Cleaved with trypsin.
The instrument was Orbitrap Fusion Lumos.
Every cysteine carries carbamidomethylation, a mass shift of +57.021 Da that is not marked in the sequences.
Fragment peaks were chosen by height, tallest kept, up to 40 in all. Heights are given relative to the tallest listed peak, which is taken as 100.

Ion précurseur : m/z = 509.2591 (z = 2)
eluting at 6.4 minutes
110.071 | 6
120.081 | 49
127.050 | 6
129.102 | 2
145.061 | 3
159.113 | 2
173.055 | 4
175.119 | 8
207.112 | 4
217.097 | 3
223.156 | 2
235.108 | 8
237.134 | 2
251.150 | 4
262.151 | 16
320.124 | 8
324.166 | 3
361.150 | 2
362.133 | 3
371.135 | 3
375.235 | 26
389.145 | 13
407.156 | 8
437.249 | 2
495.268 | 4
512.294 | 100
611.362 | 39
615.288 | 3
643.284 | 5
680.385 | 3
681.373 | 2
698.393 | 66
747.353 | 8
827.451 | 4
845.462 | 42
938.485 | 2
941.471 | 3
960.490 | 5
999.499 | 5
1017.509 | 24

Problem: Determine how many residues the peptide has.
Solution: 9 residues in total.

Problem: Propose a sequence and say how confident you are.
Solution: GDFSVHISR (very high, 99%)

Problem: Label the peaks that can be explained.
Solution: y4 = 512.294 | y6 = 698.393 | immonium F = 120.081 | y7 = 845.462 | y5 = 611.362 | y3 = 375.235 | precursor = 1017.509 | y2 = 262.151 | b4-H2O = 389.145 | b3 = 320.124 | int FS = 235.108 | y1 = 175.119 | b4 = 407.156 | immonium H = 110.071 | y8 = 960.490 | b6 = 643.284 | b2 = 173.055 | y7-H2O = 827.451 | y4-NH3 = 495.268 | int HI = 251.150 | int FS-CO = 207.112 | int FS-H2O = 217.097 | a6 = 615.288 | int SVH = 324.166 | a2 = 145.061 | y6-H2O = 680.385 | y6-NH3 = 681.373 | int SVHI = 437.249 | int HI-CO = 223.156 | int VH = 237.134

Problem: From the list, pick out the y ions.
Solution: y1, y2, y3, y4, y5, y6, y7 and y8.

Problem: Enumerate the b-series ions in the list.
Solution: b2, b3, b4 and b6.

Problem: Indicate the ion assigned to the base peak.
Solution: m/z 512.294 represents y4, namely the last 4 residues (HISR), charge 1+.